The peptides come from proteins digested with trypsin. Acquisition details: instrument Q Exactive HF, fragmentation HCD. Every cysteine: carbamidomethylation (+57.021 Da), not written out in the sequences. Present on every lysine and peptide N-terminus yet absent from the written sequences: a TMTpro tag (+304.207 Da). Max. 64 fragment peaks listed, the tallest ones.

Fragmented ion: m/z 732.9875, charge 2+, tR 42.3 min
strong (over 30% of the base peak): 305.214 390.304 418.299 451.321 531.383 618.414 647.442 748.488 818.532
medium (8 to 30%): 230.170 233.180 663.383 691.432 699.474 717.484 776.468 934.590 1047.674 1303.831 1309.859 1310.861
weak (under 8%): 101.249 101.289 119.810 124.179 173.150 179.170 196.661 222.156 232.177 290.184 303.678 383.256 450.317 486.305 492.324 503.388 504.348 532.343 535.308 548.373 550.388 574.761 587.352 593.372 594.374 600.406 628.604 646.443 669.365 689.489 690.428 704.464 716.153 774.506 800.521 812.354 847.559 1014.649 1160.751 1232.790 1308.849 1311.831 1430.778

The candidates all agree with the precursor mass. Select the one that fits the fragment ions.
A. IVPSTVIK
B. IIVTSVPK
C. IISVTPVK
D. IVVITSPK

C, which is IISVTPVK.

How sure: very high, 99%
Peaks accounted for: tag ion 305.214; a1 390.304; b1 418.299; y1 451.321; a2 503.388; b2 531.383; y2 550.388; b3-H2O 600.406; b3 618.414; y3 647.442; a4 689.489; b4-H2O 699.474; b4 717.484; y4 748.488; b5-H2O 800.521; b5 818.532; y5 847.559; y6 934.590; b7 1014.649; y7 1047.674